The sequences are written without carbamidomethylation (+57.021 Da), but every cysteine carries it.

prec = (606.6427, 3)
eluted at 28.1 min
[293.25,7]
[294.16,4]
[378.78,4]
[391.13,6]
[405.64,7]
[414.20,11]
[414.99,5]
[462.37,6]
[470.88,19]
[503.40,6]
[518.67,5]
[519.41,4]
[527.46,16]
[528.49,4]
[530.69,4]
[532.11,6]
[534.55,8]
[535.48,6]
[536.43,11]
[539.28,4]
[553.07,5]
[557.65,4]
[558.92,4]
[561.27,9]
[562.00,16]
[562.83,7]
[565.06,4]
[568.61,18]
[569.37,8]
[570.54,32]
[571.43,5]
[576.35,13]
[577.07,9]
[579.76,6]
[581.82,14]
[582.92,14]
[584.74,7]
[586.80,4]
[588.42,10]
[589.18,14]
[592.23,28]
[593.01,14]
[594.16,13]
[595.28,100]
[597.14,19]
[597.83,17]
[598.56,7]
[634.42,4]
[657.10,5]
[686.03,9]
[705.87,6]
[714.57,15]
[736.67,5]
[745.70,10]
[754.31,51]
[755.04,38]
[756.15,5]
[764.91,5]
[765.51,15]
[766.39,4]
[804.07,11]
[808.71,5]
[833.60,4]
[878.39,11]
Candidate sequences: {"NPVHNGHALLMQDTHK[+6.0201]": "confident, 99%"}
Modifications: a heavy SILAC label on K16
Precursor error: -1.9 ppm
Bond coverage: 9 of 15
Protein: Bifunctional 3'-phosphoadenosine 5'-phosphosulfate synthase 1 (Papss1, Q60967)
Protein positions: 422-437
Organism: Mus musculus
Neutral mass: 1816.906 Da
Order not shown by the fragments: N1-P2, N5-A8, Q12-D13, H15-K16
Peak identities: 391.13: y3, 414.20: b8++, 470.88: b9++, 527.46: b10++, 536.43: y14+++, 634.42: y5, 686.03: y12++, 714.57: b13++, 754.31: y13++, 764.91: b14++, 804.07: y14++, 878.39: y7

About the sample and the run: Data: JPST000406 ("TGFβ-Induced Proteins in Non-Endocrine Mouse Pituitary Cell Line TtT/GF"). Sample: Mus musculus. Sample details: strain: TtT/GF; material: cultured cells; silac mix: vehicle (light) and SB431542 TGFβ receptor I inhibitor (heavy); fraction: fraction 15. The sample was digested using trypsin. Tandem mass spectra were obtained on LTQ Orbitrap. Fragment masses are of low resolution, good to about 0.5 m/z.